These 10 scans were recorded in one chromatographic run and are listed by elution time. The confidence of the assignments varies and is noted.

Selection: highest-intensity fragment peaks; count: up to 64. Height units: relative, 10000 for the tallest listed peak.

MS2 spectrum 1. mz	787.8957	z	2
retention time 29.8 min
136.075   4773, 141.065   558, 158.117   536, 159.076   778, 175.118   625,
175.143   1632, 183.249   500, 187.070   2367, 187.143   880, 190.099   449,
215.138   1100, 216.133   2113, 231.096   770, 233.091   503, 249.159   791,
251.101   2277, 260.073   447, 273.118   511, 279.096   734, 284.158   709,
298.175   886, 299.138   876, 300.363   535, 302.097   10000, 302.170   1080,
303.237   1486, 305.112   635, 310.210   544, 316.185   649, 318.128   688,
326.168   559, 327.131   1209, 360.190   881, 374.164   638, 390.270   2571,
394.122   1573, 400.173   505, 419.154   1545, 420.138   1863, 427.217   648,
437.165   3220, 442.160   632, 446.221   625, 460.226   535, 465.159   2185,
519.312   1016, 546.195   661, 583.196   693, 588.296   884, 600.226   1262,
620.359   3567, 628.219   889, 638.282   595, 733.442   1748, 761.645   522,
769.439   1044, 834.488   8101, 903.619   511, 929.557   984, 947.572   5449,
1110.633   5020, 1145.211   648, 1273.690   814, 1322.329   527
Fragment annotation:
175.14  y1
303.24  y2
390.27  y3
519.31  y4
620.36  y5
733.44  y6
834.49  y7
947.57  y8
1110.63  y9
1273.69  y10
187.07  b2
302.10  b3
465.16  b4
628.22  b5
158.12  y1-NH3
929.56  y8-H2O
159.08  a2
437.17  a4
600.23  a5
187.14  int(IT-CO)
215.14  int(IT)
216.13  int(SK)
231.10  int(TE)
251.10  int(DY-CO)
279.10  int(DY)
298.18  int(TIT-H2O)
299.14  int(YY-CO)
316.19  int(TIT)
318.13  int(TES)
327.13  int(YY)
394.12  int(DDY)
442.16  int(DYY)
446.22  int(TESK)
136.08  Imm-Y
Sequences that fit:
1) ADDYYITITESKK(me2): 90%
Chemical formula: C71H111N15O25 | Theoretical neutral mass: 1573.7876 Da | Protein: DNA-binding protein (Fjoh_2199, A5FHT6) | Location: 38-50 | Precursor neutral mass: 1573.777 Da

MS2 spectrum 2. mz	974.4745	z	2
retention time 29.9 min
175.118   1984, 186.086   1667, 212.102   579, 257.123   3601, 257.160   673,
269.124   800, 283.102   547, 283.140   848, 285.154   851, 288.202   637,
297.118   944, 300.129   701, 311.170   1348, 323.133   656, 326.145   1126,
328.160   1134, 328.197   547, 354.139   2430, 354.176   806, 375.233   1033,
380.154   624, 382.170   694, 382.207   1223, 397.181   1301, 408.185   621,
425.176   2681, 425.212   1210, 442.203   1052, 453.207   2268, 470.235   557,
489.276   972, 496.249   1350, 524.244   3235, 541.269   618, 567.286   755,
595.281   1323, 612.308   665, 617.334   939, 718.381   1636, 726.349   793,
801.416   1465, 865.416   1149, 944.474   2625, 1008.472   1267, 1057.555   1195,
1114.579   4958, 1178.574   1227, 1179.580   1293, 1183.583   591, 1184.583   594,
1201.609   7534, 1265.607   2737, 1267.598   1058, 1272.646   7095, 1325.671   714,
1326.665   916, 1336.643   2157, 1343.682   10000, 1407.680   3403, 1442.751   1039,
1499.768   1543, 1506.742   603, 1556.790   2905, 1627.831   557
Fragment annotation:
175.12  y1
288.20  y2
375.23  y3
489.28  y4
617.33  y5
718.38  y6
865.42  y7
1008.47  y8
1178.57  y10
1265.61  y11
1336.64  y12
1407.68  y13
1506.74  y14
257.12  b3
328.16  b4
442.20  b6
541.27  b7
612.31  b8
801.42  y7-CH4SO
944.47  y8-CH4SO
1057.56  y9-CH4SO
1114.58  y10-CH4SO
1201.61  y11-CH4SO
1272.65  y12-CH4SO
1343.68  y13-CH4SO
1442.75  y14-CH4SO
1499.77  y15-CH4SO
1556.79  y16-CH4SO
1627.83  y17-CH4SO
425.18  b6-NH3
524.24  b7-NH3
595.28  b8-NH3
186.09  int(AGG)
285.15  int(AGGV)
300.13  int(NAGG)
1179.58  y10 isotope
Sequences that fit:
1) AANAGGVAASGLE(me)M(ox)TQNSIR: 90%
Chemical formula: C78H134N26O30S | Theoretical neutral mass: 1946.9480 Da | Protein: Glutamate dehydrogenase (Fjoh_0708, A5FM33) | Location: 370-389 | Precursor neutral mass: 1946.934 Da

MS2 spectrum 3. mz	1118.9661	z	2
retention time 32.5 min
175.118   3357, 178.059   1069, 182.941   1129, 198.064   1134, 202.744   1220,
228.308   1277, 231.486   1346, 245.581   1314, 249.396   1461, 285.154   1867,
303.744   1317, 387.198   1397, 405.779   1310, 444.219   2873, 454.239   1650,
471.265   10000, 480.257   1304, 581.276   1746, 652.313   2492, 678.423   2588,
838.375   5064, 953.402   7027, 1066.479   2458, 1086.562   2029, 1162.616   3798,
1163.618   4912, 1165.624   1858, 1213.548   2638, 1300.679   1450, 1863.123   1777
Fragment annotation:
175.12  y1
387.20  y3
444.22  y4
581.28  y5
652.31  y6
838.38  y8
953.40  y9
1066.48  y10
1213.55  y11
Sequences that fit:
1) EGIC(cam)GM(ox)C(cam)SLFIN(deam)GEAHGPDR: 90%
Chemical formula: C91H141N27O33S3 | Theoretical neutral mass: 2235.9347 Da | Protein: Succinate dehydrogenase/fumarate reductase iron-sulfur subunit (Fjoh_0675, A5FM51) | Location: 60-79 | Precursor neutral mass: 2235.918 Da

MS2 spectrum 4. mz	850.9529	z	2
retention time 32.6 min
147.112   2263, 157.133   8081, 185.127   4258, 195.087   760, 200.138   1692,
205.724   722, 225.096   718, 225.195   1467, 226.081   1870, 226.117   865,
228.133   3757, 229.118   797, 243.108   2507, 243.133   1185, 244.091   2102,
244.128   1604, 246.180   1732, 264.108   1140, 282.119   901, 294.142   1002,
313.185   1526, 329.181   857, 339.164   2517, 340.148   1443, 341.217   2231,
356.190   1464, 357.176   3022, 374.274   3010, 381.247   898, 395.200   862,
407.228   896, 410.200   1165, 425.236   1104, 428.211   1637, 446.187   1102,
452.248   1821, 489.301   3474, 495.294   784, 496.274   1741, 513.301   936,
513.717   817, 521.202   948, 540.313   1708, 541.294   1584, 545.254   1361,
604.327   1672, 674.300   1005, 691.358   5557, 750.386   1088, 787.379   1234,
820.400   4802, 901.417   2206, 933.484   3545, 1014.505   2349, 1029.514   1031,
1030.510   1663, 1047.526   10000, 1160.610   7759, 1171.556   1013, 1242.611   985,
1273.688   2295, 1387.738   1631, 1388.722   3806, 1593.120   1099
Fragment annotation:
147.11  y1
246.18  y2
374.27  y3
489.30  y4
604.33  y5
691.36  y6
820.40  y7
933.48  y8
1047.53  y9
1160.61  y10
1273.69  y11
1388.72  y12
185.13  b2
313.19  b3
428.21  b4
541.29  b5
1029.51  y9-H2O
410.20  b4-H2O
157.13  a2
513.30  a5
200.14  int(IN-CO)
228.13  int(IN)
229.12  int(N(deam)L)
243.13  int(IE)
244.09  int(QN(deam))
244.13  int(DK)
341.22  int(LIN)
357.18  int(IQN(deam))
446.19  int(SDDK)
Sequences that fit:
1) AIQN(deam)LINIESDDKVK: 99%
Chemical formula: C73H125N19O27 | Theoretical neutral mass: 1699.8992 Da | Protein: DNA gyrase subunit A (gyrA, A5FGR8) | Location: 581-595 | Precursor neutral mass: 1699.891 Da

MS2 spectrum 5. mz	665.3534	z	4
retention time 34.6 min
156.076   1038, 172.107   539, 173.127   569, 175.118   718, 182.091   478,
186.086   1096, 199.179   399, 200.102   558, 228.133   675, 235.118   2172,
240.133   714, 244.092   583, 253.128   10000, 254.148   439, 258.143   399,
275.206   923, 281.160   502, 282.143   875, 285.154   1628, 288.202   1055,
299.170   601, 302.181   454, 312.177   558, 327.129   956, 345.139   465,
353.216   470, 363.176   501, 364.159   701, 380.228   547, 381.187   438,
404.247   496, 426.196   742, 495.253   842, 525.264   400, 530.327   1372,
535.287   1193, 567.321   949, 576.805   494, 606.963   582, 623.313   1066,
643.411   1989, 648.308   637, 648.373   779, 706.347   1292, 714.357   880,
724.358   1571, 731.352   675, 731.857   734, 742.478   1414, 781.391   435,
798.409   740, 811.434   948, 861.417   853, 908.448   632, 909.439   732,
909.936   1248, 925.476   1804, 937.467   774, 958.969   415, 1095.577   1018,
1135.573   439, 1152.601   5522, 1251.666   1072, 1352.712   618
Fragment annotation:
175.12  y1
288.20  y2
530.33  y4
643.41  y5
742.48  y6
567.32  b5
714.36  b6
861.42  b7
731.35  b12++
909.44  b15++
958.97  b16++
731.86  b12++ isotope
909.94  b15++ isotope
Sequences that fit:
1) VRPVDM(ox)FPQTHHVE(me)NVVLLELR: 35%
Precursor neutral mass: 2657.384 Da

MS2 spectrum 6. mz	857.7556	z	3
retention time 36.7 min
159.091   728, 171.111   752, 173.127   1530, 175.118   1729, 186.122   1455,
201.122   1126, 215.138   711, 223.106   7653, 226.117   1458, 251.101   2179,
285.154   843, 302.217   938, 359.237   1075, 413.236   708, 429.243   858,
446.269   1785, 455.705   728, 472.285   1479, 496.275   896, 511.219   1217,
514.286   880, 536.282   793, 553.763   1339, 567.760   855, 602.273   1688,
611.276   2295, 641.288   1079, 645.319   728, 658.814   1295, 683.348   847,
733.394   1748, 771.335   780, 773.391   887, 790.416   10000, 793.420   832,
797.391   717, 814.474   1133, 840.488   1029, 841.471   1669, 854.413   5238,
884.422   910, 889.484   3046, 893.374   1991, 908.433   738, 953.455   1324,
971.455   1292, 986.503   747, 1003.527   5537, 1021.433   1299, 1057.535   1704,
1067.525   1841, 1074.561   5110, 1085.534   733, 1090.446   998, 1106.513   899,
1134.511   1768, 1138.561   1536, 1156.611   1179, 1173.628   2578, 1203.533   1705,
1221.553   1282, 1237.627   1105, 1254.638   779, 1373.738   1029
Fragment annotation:
302.22  y2
536.28  y4
683.35  y5
797.39  y6
854.41  y7
1067.53  y9
1138.56  y10
1237.63  y11
251.10  b2
641.29  b5
893.37  b7
1021.43  b8
511.22  b8++
1134.51  b9
567.76  b9++
1221.55  b10
611.28  b10++
186.12  y1-NH3
472.29  y4-CH4SO
733.39  y6-CH4SO
790.42  y7-CH4SO
889.48  y8-CH4SO
1003.53  y9-CH4SO
1074.56  y10-CH4SO
1173.63  y11-CH4SO
1373.74  y13-CH4SO
1203.53  b10-H2O
602.27  b10-H2O++
658.81  b11-H2O++
223.11  a2
1106.51  a9
285.15  int(VAN)
Sequences that fit:
1) SYFKDHDQISIVANVGNFSM(ox)VR(me2): 70%
Precursor neutral mass: 2570.245 Da

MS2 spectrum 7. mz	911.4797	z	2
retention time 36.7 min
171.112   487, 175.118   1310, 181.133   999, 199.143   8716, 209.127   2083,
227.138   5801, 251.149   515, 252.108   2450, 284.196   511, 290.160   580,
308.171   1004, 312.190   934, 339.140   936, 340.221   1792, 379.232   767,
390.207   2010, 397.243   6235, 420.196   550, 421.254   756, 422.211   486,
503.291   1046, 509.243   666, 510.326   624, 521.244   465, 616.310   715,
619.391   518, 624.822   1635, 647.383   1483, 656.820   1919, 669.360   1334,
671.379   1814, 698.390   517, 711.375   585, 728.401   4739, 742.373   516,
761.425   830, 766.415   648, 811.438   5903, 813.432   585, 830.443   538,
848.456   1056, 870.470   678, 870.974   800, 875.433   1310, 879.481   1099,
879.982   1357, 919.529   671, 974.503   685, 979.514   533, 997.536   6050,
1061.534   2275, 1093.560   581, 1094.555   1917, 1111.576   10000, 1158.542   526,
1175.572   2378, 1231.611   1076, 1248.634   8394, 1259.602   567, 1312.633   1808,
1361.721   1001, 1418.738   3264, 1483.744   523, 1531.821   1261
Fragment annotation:
175.12  y1
390.21  y4
503.29  y5
671.38  y7
728.40  y8
875.43  y9
974.50  y10
1061.53  y11
1175.57  y12
1312.63  y13
656.82  y13++
227.14  b2
340.22  b3
397.24  b4
510.33  b5
647.38  b6
761.43  b7
848.46  b8
1094.56  b10
1248.63  b12
624.82  b12++
711.38  y8-NH3
811.44  y9-CH4SO
997.54  y11-CH4SO
1111.58  y12-CH4SO
1158.54  y12-NH3
1361.72  y14-CH4SO
1418.74  y15-CH4SO
1531.82  y16-CH4SO
209.13  b2-H2O
379.23  b4-H2O
830.44  b8-H2O
1231.61  b12-NH3
616.31  b12-NH3++
199.14  a2
619.39  a6
879.48  parent-CH4SO++
171.11  int(IG)
251.15  int(IH)
252.11  int(HN)
284.20  int(IIG)
308.17  int(GIH)
339.14  int(HNS)
421.25  int(IGIH)
422.21  int(GIHN)
879.98  parent-CH4SO++ isotope
Sequences that fit:
1) (ac)-AIIGIHNSVM(ox)GPALGGTR: 85%
Chemical formula: C78H132N24O24S | Theoretical neutral mass: 1820.9567 Da | Protein: Leucine dehydrogenase (Fjoh_2201, A5FHT8) | Location: 66-83 | Precursor neutral mass: 1820.945 Da

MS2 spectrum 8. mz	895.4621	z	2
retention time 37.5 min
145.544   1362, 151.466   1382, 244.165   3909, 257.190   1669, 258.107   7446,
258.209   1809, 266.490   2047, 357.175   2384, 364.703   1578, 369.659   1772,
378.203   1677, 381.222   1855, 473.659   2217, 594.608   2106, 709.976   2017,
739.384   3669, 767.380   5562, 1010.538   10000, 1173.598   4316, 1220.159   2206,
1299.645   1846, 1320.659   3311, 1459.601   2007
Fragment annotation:
244.17  y2
381.22  y3
1010.54  y9
1173.60  y10
1320.66  y11
258.11  b3
357.18  b4
Sequences that fit:
1) GAEVLFYPTAIGW(kyn)HPK: 35%
Precursor neutral mass: 1788.910 Da

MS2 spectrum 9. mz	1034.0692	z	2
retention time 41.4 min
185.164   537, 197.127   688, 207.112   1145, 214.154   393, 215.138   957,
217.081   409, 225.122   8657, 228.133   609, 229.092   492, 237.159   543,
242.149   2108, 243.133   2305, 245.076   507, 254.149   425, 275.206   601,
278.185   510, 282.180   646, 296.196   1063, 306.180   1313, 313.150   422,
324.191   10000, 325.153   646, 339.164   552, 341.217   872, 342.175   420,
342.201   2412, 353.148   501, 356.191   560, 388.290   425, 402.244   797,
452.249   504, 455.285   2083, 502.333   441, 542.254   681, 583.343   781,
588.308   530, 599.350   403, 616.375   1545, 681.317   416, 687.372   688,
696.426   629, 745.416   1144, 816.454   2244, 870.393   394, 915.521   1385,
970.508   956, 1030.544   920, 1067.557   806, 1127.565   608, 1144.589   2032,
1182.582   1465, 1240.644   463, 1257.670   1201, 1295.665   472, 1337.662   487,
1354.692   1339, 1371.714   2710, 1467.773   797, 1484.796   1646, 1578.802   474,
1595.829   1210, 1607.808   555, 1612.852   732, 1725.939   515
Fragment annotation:
275.21  y2
388.29  y3
502.33  y4
616.38  y5
745.42  y6
816.45  y7
915.52  y8
1030.54  y9
1144.59  y10
1257.67  y11
1371.71  y12
1484.80  y13
1612.85  y14
1725.94  y15
243.13  b2
342.20  b3
455.29  b4
583.34  b5
696.43  b6
599.35  y5-NH3
1127.57  y10-NH3
1240.64  y11-NH3
1354.69  y12-NH3
1467.77  y13-NH3
1595.83  y14-NH3
225.12  b2-H2O
324.19  b3-H2O
215.14  a2
214.15  int(IQ-CO)
228.13  int(LN)
229.09  int(NN)
242.15  int(IQ)
341.22  int(VIQ)
342.18  int(NLN)
356.19  int(QLN)
Sequences that fit:
1) (ac)-ISVIQLNLNDVAENNLKK: 85%
Chemical formula: C90H155N25O30 | Theoretical neutral mass: 2066.1372 Da | Protein: Nitrilase/cyanide hydratase and apolipoprotein N-acyltransferase (Fjoh_3416, A5FEE2) | Location: 8-25 | Precursor neutral mass: 2066.124 Da

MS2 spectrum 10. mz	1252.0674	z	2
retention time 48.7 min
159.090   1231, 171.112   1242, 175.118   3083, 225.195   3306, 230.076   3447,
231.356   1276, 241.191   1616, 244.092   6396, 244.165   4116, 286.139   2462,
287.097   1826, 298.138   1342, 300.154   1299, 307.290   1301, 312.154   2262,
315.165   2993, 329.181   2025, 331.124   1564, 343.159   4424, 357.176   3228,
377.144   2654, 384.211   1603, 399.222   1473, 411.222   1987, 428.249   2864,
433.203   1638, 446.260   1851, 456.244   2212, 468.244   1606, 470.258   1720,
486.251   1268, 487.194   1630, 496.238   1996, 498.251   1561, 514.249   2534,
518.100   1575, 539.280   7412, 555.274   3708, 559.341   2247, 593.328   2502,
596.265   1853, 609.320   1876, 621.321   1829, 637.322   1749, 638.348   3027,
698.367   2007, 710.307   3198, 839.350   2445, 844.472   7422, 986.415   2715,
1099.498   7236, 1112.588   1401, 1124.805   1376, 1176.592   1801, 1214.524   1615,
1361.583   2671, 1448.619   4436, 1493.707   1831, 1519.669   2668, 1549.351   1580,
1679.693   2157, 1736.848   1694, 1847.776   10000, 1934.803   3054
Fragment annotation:
175.12  y1
433.20  y3
596.27  y4
710.31  y5
839.35  y6
986.42  y7
1099.50  y8
1214.52  y9
1361.58  y10
1448.62  y11
1519.67  y12
1679.69  y13
1847.78  y15
1934.80  y16
244.09  b3
343.16  b4
456.24  b5
638.35  b7-H2O
315.17  a4
428.25  a5
286.14  int(DAV)
399.22  int(DAVL)
487.19  int(PAC(cam)AS)
Sequences that fit:
1) GDAVLLSPAC(cam)ASFDLFENYE(me)DR: 85%
2) GDAVLLSPAC(cam)ASFDLFENYED(me)R: 5%
The site of the modification is ambiguous.
Chemical formula: C110H163N27O38S | Theoretical neutral mass: 2502.1373 Da | Protein: UDP-N-acetylmuramoylalanine--D-glutamate ligase (murD, A5FIY1) | Location: 411-432 | Precursor neutral mass: 2502.120 Da

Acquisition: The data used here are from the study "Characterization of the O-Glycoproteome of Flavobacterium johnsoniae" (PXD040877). The sample was prepared from Flavobacterium johnsoniae UW101. Protein cleavage by trypsin. MS used: Orbitrap Fusion Lumos.